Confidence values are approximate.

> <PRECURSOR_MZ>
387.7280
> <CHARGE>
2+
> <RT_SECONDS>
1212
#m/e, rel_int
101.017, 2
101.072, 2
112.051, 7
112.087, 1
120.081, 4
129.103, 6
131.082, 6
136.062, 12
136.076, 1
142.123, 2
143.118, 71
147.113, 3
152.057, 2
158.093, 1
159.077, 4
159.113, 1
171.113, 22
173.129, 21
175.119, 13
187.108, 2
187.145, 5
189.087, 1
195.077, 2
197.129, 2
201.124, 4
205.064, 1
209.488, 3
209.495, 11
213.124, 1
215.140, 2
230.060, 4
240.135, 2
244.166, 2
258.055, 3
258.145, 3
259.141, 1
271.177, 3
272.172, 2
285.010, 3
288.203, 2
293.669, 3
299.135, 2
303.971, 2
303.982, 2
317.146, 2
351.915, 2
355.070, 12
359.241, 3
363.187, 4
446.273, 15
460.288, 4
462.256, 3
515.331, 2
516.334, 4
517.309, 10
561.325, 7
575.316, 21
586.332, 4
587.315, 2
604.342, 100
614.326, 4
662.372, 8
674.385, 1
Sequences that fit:
1) AVSASALR | high
Molecular formula: C32H59N11O11; Monoisotopic mass: 773.4396 Da; Precursor mass error: +2.4 ppm; Intensity explained: 59%; Backbone bonds with an ion: 6 of 7; Protein match: Spectrin beta chain (Sptbn2, Q68FG2); Position in protein: 589-596; Observed mass: 773.441 Da; Order not fixed by the main ion series: A1-V2
What each peak is:
- immonium R-NH3, 112.087
- internal SA-CO, 131.082
- a2, 143.118
- y1-NH3, 158.093
- internal SA, 159.077
- internal VS-CO, 159.113
- b2, 171.113
- y1, 175.119
- internal VS, 187.108
- b3-H2O, 240.135
- b3, 258.145
- y2-NH3, 271.177
- y2, 288.203
- y6-H2O++, 293.669
- internal SASA, 317.146
- y3, 359.241
- y4, 446.273
- y5, 517.309
- y6-H2O, 586.332
- y6-NH3, 587.315
- y6, 604.342

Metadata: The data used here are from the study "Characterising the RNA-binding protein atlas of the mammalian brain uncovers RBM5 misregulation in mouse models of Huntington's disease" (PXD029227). organism=Mus musculus. Enzyme: trypsin. Fragmentation: HCD.